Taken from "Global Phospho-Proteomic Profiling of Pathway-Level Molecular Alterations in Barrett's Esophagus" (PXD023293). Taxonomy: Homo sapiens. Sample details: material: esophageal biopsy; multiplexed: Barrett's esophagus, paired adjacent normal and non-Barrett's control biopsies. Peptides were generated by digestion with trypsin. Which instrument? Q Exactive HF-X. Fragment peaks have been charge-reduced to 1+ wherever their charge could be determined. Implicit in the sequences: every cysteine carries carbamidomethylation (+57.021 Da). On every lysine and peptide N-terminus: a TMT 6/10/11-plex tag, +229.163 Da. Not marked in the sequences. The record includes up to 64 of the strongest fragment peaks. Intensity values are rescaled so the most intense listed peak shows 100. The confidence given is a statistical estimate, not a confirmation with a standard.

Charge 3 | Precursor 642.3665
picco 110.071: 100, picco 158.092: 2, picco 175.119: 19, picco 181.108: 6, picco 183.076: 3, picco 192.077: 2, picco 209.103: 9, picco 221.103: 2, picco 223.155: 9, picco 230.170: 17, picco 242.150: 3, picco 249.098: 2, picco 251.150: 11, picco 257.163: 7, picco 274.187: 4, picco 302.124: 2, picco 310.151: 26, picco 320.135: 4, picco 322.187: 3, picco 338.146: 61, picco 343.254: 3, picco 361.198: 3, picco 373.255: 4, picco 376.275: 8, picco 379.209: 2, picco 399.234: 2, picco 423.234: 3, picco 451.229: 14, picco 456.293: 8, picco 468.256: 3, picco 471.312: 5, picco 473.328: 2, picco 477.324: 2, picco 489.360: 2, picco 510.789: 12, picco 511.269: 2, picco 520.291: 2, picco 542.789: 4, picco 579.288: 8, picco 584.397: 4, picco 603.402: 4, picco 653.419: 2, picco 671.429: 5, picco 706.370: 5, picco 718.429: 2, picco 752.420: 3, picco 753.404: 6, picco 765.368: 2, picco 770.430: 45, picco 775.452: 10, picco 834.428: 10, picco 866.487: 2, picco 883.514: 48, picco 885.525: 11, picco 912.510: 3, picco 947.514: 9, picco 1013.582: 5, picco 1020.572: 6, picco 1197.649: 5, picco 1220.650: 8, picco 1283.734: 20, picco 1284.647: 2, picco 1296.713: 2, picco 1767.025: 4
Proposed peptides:
#1 LQISVDQHGDNLK (0.99)
Calculated mass: 1924.0784 Da; Precursor mass error: -0.4 ppm; Explained intensity: 30%; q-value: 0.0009; From protein: Keratin, type II cytoskeletal 4 (KRT4, P19013); Location: 337-349; Taxon: Homo sapiens; Precursor neutral mass: 1924.078 Da
What each peak is: 110.071 imm(H), 230.170 cleaved tag, 885.525 b6, 775.452 y5, 376.275 y1, 671.429 b4, 471.312 b2, 1013.582 b7, 603.402 y3, 584.397 b3, 912.510 y6, 343.254 b1, 489.360 y2, 718.429 y4, 653.419 b4-H2O